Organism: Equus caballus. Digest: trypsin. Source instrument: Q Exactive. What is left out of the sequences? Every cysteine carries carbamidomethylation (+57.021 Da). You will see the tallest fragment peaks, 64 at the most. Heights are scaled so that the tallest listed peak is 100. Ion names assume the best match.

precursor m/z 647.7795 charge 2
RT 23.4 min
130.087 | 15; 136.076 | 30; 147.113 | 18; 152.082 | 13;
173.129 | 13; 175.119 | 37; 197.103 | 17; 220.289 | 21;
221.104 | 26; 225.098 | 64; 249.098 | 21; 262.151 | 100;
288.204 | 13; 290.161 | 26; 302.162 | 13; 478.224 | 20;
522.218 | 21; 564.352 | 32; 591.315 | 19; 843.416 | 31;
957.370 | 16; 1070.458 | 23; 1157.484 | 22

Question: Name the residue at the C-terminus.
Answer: Arginine (R).

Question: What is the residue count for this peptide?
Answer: Peptide length = 11 residues.

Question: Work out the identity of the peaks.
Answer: y1+ (175.119) | y2+ (262.151) | y4+ (478.224) | y8+ (957.370) | y9+ (1070.458) | y10+ (1157.484) | b2+ (225.098) | a2+ (197.103)

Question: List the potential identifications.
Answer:
* HSLGFCDTN(+0.98)SR (prob. 0.99)

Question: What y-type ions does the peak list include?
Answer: y1, y2, y4, y8, y9 and y10.